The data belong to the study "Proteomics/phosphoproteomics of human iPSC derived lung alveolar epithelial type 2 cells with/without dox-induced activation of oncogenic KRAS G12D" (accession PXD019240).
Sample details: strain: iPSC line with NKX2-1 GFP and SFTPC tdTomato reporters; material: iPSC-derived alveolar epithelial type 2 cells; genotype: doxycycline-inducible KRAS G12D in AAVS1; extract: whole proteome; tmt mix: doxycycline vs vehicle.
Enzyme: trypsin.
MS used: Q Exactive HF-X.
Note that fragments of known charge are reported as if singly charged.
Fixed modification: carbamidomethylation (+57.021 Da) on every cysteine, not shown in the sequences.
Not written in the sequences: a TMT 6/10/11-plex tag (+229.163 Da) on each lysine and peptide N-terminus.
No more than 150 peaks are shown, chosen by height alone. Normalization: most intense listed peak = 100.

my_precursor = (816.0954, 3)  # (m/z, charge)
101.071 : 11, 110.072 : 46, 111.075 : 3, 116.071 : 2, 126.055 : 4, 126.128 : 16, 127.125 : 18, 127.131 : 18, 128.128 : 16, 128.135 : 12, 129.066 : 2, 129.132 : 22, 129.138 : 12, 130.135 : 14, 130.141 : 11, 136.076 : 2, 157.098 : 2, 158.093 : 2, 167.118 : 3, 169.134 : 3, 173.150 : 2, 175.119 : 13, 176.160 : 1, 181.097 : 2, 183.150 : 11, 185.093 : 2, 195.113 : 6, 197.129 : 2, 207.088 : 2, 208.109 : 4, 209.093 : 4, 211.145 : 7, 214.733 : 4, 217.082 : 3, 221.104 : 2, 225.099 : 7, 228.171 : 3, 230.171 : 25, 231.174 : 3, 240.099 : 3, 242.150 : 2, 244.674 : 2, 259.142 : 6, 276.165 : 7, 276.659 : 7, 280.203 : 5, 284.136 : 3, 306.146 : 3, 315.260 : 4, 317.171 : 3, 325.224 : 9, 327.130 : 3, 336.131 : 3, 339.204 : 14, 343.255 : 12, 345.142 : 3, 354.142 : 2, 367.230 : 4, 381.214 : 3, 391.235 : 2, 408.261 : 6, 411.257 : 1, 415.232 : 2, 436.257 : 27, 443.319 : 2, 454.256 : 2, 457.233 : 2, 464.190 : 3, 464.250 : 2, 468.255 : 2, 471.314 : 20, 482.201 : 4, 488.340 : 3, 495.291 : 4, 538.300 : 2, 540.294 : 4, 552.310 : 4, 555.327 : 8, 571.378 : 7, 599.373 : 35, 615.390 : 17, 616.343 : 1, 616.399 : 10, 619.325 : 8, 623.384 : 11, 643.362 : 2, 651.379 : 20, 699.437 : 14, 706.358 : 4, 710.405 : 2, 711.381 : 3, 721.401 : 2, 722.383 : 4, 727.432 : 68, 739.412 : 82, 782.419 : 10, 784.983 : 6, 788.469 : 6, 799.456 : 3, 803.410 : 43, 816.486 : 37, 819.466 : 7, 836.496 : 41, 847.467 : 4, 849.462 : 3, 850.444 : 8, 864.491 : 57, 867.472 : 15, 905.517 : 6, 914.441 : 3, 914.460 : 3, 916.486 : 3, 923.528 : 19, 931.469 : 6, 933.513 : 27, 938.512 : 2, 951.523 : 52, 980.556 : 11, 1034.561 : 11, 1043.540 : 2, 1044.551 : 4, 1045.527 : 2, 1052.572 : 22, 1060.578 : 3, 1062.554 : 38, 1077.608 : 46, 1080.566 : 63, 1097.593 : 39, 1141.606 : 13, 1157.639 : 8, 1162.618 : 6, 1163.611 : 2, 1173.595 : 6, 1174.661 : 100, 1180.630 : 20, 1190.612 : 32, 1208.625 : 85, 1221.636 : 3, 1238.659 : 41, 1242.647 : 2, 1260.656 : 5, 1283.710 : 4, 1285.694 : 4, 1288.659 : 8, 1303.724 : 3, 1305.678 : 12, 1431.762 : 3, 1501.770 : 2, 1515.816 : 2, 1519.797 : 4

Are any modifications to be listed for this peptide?
Affirmative: oxidation on M17.

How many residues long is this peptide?
19 residues in total.

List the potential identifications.
LQQQHSEQPPLQPSPVM[Oxidation]TR
Match confidence: 99%

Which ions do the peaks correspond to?
1174.661	y11-CH4SO
1208.625	b8
739.412	y7-CH4SO
727.432	b4
1080.566	b7
864.491	b5
951.523	b6
1077.608	y10-CH4SO
110.072	H immonium
803.410	y7
1238.659	y11
836.496	a5
1062.554	b7-H2O
599.373	b3
1190.612	b8-H2O
933.513	b6-H2O
436.257	int QPPL
230.171	tag ion
129.132	tag reporter
1052.572	a7
1180.630	a8
471.314	b2
923.528	a6
127.125	tag reporter
127.131	tag reporter
126.128	tag reporter
128.128	tag reporter
867.472	y8-CH4SO
339.204	int PLQ
130.135	tag reporter
699.437	a4
1141.606	y10
175.119	y1
343.255	b1
1305.678	b9
128.135	tag reporter
129.138	tag reporter
183.150	int PL-CO
130.141	tag reporter
101.071	Q immonium
980.556	y9-CH4SO
1288.659	b9-NH3
619.325	y5
555.327	y5-CH4SO
276.165	y2
571.378	a3
225.099	int HS
211.145	int PL
931.469	y8
259.142	y2-NH3
195.113	int PP
482.201	int QHSE
847.467	b5-NH3
1044.551	y9
315.260	a1
706.358	y6
345.142	int SEQ
167.118	int PP-CO
231.174	tag ion iso1
336.131	int HSE-H2O
169.134	int PV-CO
217.082	int SE
327.130	int SEQ-H2O
381.214	int PSPV
914.441	y8-NH3
1221.636	y11-NH3
1431.762	y13-CH4SO
111.075	H immonium iso1
710.405	b4-NH3
185.093	int PS
1515.816	b11
354.142	int HSE
157.098	int PS-CO
158.093	y1-NH3
207.088	int HS-H2O
457.233	y8-H2O++
197.129	int PV
242.150	int LQ
443.319	a2